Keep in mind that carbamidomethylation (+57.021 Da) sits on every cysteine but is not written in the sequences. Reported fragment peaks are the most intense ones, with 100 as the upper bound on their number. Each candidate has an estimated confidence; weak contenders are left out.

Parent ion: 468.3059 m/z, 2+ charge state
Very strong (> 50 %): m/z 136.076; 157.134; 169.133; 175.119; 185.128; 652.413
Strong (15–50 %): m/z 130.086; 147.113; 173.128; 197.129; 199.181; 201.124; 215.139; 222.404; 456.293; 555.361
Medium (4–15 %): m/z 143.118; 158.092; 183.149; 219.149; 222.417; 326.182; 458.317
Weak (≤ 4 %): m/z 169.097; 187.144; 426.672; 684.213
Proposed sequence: ALVPVLPAR
Certainty: 0.99
Modifications: none
Precursor error: +0.9 ppm
Intensity explained: 59%
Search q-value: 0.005
Residues the ladder does not order: A1-L2, L6-A8
Fragment ions: 157.134 a2+, 158.092 y1-NH3+, 169.097 int. PA, 169.133 int. VP-CO, 175.119 y1+, 185.128 b2+, 197.129 int. VP, 326.182 y3-NH3+, 456.293 y4+, 555.361 y5+, 652.413 y6+

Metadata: Enzyme used for proteolysis: trypsin. Note that the instrument was Q Exactive.